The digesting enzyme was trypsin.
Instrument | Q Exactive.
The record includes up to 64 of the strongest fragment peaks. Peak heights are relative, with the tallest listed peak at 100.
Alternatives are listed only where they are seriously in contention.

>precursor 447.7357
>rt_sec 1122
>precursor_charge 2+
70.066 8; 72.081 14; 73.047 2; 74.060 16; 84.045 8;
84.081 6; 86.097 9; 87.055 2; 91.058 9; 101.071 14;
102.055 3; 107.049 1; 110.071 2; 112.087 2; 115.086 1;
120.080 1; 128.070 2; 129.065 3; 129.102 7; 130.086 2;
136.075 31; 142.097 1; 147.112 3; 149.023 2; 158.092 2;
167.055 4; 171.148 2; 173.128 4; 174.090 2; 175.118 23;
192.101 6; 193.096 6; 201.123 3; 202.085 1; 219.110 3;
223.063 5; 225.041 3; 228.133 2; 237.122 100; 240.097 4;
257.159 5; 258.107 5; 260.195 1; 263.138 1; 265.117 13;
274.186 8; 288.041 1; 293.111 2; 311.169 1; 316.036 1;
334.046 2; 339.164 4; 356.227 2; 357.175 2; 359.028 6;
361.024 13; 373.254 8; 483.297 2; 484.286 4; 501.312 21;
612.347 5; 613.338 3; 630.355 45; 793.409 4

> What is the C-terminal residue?
Arginine, written R.

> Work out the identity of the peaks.
y1 +R (175.118); y2 +V (274.186); y3 +V (373.254); y4 +Q (501.312); y5 +E (630.355); b2 +TY (265.117); y1-NH3 (158.092); y2-NH3 (257.159); y3-NH3 (356.227); y4-NH3 (484.286); y5-H2O (612.347); a1 (74.060); a2 (237.122); internal QV (228.133); internal EQ-H2O (240.097); internal EQ (258.107); internal YE (293.111); internal EQV-H2O (339.164); internal EQV (357.175); imm(V) (72.081); imm(E-H2O) (84.045); imm(Q) (101.071); imm(E) (102.055); imm(R-NH3) (112.087); imm(Y) (136.075)

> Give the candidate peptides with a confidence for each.
1. TYEQVVR (confident)

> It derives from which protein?
PDZ domain-containing protein (NITMOv2_0141, A0A0K2G6I2), residues 98 to 104.

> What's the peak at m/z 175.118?
m/z 175.118 is assigned as y1, that is, the last residue (R), charge 1+.

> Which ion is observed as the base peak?
m/z 237.122 is identified as a2, representing the first 2 residues (TY), charge 1+, minus CO.